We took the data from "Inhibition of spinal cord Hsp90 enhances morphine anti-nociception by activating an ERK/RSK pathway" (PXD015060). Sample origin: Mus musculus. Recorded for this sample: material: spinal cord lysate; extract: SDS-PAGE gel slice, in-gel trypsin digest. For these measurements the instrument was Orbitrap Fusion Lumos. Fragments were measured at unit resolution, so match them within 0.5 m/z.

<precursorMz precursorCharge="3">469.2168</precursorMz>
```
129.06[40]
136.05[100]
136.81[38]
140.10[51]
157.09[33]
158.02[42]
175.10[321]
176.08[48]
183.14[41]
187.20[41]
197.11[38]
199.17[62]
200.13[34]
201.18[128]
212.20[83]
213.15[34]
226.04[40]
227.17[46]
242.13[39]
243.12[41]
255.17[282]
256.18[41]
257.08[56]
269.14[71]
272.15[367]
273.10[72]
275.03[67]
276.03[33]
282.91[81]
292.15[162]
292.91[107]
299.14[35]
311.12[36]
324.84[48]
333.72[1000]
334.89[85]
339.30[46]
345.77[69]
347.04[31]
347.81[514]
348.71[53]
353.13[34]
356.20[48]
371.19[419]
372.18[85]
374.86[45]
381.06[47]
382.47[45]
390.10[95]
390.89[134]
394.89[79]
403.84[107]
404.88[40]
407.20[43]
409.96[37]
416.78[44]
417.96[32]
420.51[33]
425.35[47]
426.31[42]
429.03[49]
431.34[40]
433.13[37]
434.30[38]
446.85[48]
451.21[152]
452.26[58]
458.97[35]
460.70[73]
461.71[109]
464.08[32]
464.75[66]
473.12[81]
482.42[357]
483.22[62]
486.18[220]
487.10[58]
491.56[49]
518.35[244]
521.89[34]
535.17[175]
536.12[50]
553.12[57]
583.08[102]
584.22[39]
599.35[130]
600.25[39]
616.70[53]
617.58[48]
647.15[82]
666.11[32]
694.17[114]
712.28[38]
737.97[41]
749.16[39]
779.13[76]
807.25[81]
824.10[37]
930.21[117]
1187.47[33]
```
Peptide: AS[Phospho]YYEILDVPR
Confidence: 0.55
Alternatives: ASYY[Phospho]EILDVPR (0.35); ASY[Phospho]YEILDVPR (0.10)
Source protein: DnaJ homolog subfamily B member 2 (Dnajb2, Q9QYI5) | Protein positions: 2-12 | Precursor neutral mass: 1404.629 Da
Interpreted peaks under the best match:
347.81,b5 2+
371.19,y3
272.15,y2
175.10,y1
255.17,y2-NH3
518.35,b8 2+
486.18,y4
599.35,y5
694.17,b5
136.05,immonium Y
372.18,y3 M+1
807.25,b6
460.70,b7 2+
487.10,y4 M+1
158.02,y1-NH3
600.25,y5 M+1
157.09,y1-H2O